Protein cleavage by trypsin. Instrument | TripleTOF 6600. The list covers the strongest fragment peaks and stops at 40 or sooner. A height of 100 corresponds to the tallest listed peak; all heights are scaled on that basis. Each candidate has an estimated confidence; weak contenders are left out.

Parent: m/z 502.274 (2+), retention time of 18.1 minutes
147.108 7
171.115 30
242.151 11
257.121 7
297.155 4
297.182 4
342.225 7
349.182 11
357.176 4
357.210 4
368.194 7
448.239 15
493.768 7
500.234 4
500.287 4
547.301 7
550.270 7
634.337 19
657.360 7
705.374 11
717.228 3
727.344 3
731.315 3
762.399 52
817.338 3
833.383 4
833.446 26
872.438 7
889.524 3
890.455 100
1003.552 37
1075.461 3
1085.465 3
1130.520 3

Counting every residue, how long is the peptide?
11 residues in total.

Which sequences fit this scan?
IGAGASVVSDK, probability 0.99

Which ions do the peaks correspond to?
448.239,y4
547.301,y5
634.337,y6
705.374,y7
762.399,y8
833.446,y9
890.455,y10
171.115,b2
242.151,b3
872.438,y10-H2O
493.768,prec-NH3^2
357.210,int(ASVV)

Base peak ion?
Assignment for m/z 890.455: y10, i.e. the last 10 residues (GAGASVVSDK), charge 1+.

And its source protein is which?
Binding partner of ACD11 1-like (LOC101490879, A0A1S3EI60), residues 158 to 168.

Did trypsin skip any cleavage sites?
Missed cleavages: none.